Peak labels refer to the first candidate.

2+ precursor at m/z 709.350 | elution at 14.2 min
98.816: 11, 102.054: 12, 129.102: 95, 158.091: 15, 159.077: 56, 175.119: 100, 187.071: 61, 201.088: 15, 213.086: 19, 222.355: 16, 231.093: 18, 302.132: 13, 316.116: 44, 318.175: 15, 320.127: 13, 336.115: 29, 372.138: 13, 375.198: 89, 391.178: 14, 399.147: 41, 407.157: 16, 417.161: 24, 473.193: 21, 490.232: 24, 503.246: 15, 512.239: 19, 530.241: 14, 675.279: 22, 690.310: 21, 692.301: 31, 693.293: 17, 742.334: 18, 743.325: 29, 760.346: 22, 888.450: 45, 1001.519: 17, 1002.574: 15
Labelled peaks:
318.175,y3 +GNK
503.246,y5 +AN
760.346,y7 +QE
888.450,y8 +K
1001.519,y9 +L
187.071,b2 +DA
316.116,b3 +E
417.161,b4 +T
530.241,b5 +L
129.102,y1-H2O
742.334,y7-H2O
743.325,y7-NH3
399.147,b4-H2O
512.239,b5-H2O
159.077,a2
302.132,int(AET)
102.054,imm. E
Call: DAETLKQEANGNK
Estimated confidence: 0.99
Modifications: none
Elemental formula: C57H96N18O24
Intensity explained: 51%
Cleavages seen: 7 of 12
Observed mass: 1416.685 Da
Order taken from the database: D1-A2, Q7-E8, A9-N10, G11-K13

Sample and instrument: Species in the dataset: Streptococcus pneumoniae TIGR4 and Streptococcus pneumoniae D39. Peptides were produced with trypsin as the protease. Acquired on Q Exactive HF.